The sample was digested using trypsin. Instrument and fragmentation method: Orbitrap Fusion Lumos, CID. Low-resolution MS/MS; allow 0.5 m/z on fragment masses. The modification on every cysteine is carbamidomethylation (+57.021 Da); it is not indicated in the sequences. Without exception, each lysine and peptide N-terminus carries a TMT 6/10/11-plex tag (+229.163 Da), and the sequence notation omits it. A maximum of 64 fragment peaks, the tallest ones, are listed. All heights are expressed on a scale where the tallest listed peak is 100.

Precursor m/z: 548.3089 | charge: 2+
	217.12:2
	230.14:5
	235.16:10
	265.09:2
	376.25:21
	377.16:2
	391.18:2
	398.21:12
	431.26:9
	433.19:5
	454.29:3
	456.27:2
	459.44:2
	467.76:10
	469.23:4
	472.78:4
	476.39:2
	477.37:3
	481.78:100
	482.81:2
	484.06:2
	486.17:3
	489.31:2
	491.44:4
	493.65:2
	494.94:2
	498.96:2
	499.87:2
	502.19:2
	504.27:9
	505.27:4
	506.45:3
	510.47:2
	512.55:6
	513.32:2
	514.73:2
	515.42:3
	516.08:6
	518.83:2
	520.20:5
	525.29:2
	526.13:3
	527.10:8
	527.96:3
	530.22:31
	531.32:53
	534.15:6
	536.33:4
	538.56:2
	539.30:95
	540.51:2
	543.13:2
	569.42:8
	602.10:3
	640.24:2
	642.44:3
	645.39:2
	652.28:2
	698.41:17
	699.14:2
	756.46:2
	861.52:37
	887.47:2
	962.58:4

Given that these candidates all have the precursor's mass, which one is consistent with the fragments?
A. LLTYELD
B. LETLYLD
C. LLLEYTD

Answer: C (LLLEYTD).

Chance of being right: 0.98
Annotation: 235.16 y2+ +TD, 398.21 y3+ +Y, 527.10 y4+ +E, 456.27 b2+ +LL, 569.42 b3+ +L, 698.41 b4+ +E, 861.52 b5+ +Y, 962.58 b6+ +T, 539.30 p-H2O++, 527.96 y4+ iso1